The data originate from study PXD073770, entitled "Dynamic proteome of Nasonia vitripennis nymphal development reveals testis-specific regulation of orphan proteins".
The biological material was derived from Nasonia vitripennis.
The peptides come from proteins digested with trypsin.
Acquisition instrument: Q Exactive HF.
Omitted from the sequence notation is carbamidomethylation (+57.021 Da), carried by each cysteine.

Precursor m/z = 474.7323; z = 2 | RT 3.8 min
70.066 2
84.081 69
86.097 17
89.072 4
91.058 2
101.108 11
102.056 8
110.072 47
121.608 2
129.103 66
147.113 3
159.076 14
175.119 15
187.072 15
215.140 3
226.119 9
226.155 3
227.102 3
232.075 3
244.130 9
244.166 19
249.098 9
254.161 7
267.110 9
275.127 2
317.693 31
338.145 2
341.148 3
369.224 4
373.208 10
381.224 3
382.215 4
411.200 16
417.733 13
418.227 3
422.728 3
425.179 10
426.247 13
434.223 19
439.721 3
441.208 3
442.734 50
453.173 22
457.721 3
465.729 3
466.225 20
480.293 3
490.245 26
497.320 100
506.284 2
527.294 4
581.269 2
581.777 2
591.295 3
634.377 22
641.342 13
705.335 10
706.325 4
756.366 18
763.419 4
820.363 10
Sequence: KDNTPAM[Oxidation]R, 0.99
Share of listed intensity explained: 32%
Bond coverage: 5 of 7
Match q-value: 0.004
Protein match: Protein disulfide-isomerase (100121753, A0A7M7G6G1)
Observed mass: 947.450 Da
Residues whose order the peaks leave open: P5-M7
Peak labels:
175.12  y1
490.25  y4
591.30  y5
705.34  y6
820.36  y7
244.13  b2
426.25  y4-CH4SO
527.29  y5-CH4SO
756.37  y7-CH4SO
226.12  b2-H2O
227.10  b2-NH3
341.15  b3-NH3
441.21  b4-H2O
101.11  a1
442.73  parent-CH4SO(2+)
465.73  parent-H2O(2+)
70.07  imm. P
84.08  imm. K-NH3
Another precursor seems to contribute: DAEHPRPK/2 at m/z 475.25, with y1 147.11, b2 187.07, y2 244.17, b4 453.17, y4 497.32, y5 634.38, b6 706.33, y6 763.42